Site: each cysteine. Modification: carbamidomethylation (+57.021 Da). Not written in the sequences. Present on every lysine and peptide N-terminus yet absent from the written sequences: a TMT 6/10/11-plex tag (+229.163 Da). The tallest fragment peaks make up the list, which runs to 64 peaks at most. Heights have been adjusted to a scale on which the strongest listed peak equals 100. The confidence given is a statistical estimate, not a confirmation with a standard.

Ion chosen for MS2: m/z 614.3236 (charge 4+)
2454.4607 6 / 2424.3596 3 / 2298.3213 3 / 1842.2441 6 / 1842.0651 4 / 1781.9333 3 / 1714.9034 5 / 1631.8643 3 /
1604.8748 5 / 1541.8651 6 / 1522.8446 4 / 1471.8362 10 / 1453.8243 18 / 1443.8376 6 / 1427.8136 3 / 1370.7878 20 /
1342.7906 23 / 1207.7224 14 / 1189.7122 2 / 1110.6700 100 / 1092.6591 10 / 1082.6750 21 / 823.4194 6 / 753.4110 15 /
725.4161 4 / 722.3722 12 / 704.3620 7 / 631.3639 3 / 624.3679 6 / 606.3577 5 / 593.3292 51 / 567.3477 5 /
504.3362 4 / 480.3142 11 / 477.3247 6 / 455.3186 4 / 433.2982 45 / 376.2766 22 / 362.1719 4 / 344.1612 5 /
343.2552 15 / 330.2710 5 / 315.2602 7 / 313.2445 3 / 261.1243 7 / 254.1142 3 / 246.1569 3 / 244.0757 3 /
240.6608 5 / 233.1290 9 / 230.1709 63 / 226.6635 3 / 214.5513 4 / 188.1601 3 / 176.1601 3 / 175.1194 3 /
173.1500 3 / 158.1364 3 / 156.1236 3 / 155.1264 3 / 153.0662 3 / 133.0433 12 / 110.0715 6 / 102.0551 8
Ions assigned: {"y1 +K": 376.2766, "y2 +G": 433.2982, "y3 +C": 593.3292, "y4 +E": 722.3722, "y5 +T": 823.4194, "b1 +I": 343.2552, "b2 +H": 480.3142, "b2++": 240.6608, "b3 +S": 567.3477, "b4 +G": 624.3679, "b5 +E": 753.4110, "b6 +K": 1110.6700, "b7 +P": 1207.7224, "b8 +Y": 1370.7878, "b9 +T": 1471.8362, "b10 +C": 1631.8643, "y4-H2O": 704.3620, "b4-H2O": 606.3577, "b6-H2O": 1092.6591, "b7-H2O": 1189.7122, "b9-H2O": 1453.8243, "b11-H2O": 1714.9034, "a1": 315.2602, "a5": 725.4161, "a6": 1082.6750, "a8": 1342.7906, "a9": 1443.8376, "internal-PY-CO": 233.1290, "internal-PY": 261.1243, "internal-PYT-H2O": 344.1612, "internal-PYT": 362.1719, "internal-KP": 455.3186, "internal-SGEK": 631.3639, "imm. E": 102.0551, "imm. H": 110.0715, "imm. C(cam)": 133.0433, "tag ion": 230.1709}
Proposed sequence: IHSGEKPYTCTECGK
Chance of being right: 0.99
Modifications: only the fixed ones; Molecular formula: C97[13C]12H175N24[15N]3O32S2; Matched intensity: 85%; Bond coverage: 14 of 14; Protein: Zinc finger protein 501 (ZNF501, Q96CX3); Order not fixed by the main ion series: none

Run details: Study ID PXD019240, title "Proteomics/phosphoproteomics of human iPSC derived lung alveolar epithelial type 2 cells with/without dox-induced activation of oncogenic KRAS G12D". Organism of origin: Homo sapiens. For digestion, trypsin was used. The peptides were measured on Q Exactive HF-X. Charge deconvolution was applied to those fragments whose charge was readable.